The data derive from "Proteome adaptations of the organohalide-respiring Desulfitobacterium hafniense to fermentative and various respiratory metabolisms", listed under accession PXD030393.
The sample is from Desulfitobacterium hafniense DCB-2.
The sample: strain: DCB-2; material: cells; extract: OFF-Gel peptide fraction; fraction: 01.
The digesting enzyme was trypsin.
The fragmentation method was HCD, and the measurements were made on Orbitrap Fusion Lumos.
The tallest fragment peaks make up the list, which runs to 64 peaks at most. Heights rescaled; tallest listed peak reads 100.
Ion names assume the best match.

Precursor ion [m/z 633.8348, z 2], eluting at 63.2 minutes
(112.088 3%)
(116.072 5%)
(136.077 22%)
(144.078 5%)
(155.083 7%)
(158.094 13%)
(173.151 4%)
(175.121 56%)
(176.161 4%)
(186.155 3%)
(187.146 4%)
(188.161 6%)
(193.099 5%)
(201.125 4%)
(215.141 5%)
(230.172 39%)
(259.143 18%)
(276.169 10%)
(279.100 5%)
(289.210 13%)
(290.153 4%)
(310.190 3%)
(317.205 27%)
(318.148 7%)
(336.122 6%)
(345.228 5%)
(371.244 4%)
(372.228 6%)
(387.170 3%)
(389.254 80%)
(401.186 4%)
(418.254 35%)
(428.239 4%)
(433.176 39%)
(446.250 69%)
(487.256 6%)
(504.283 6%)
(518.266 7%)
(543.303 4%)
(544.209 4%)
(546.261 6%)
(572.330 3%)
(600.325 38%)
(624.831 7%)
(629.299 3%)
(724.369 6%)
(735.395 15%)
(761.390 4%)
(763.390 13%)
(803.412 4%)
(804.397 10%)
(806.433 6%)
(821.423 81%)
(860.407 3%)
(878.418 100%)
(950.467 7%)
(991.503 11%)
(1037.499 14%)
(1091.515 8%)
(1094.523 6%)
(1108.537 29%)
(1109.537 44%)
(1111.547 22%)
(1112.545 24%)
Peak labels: 175.121 y1+ +R, 276.169 y2+ +T, 389.254 y3+ +L, 504.283 y4+ +D, 724.369 y6+ +GY, 821.423 y7+ +P, 950.467 y8+ +E, 317.205 b1+ +[TMT6plex]-S, 446.250 b2+ +E, 543.303 b3+ +P, 600.325 b4+ +G, 763.390 b5+ +Y, 878.418 b6+ +D, 991.503 b7+ +L, 158.094 y1-NH3+, 259.143 y2-NH3+, 371.244 y3-H2O+, 372.228 y3-NH3+, 487.256 y4-NH3+, 803.412 y7-H2O+, 804.397 y7-NH3+, 428.239 b2-H2O+, 860.407 b6-H2O+, 289.210 a1+, 418.254 a2+, 572.330 a4+, 735.395 a5+, 624.831 precursor-H2O++, 155.083 int PG, 187.146 int LT-CO, 215.141 int LT, 279.100 int YD, 318.148 int PGY, 336.122 int GYD, 433.176 int PGYD, 546.261 int PGYDL, 112.088 imm. R-NH3, 136.077 imm. Y, 230.172 whole tag
Proposed peptide: [TMT6plex]-SEPGYDLTR
Est. probability: 99%
Mass error: +7.6 ppm; Share of listed intensity explained: 78%; Observed mass: 1265.655 Da